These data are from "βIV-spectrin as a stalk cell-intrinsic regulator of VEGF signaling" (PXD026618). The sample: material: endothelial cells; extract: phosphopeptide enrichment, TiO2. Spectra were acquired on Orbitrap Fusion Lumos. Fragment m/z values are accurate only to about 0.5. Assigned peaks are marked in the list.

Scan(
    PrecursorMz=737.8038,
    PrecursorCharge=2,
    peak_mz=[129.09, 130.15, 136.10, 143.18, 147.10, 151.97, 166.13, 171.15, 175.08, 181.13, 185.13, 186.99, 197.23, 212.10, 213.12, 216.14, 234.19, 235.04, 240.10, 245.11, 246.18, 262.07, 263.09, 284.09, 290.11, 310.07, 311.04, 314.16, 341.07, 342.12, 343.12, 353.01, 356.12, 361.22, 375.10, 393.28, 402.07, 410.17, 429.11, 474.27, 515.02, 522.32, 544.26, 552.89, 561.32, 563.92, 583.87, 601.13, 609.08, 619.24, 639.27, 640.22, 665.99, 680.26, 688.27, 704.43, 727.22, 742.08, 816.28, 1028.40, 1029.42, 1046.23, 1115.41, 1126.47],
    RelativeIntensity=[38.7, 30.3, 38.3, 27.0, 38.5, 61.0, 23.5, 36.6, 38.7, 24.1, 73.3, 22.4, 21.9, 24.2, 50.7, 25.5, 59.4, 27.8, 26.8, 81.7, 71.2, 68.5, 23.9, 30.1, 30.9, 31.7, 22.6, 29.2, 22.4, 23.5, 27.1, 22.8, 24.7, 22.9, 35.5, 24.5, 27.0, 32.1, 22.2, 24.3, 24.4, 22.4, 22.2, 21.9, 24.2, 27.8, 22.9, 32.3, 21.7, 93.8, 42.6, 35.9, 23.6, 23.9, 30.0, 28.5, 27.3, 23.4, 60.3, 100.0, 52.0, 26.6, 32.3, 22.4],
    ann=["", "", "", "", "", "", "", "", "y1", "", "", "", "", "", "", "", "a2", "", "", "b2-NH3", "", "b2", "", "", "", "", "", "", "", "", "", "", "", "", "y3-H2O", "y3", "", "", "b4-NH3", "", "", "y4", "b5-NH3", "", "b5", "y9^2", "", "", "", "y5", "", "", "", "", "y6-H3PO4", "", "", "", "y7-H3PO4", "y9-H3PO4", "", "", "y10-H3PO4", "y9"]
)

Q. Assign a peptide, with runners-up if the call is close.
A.
1. NFSPDQS(+79.97)PEFAR: 99%

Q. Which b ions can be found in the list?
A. b2 and b5.

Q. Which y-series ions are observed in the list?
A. y1, y3, y4, y5 and y9.

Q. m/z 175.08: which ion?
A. The peak at m/z 175.08 is y1: the last residue (R), charge 1+.

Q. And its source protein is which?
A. Rho GTPase-activating protein 11A (Arhgap11a, Q80Y19), residues 653 to 664.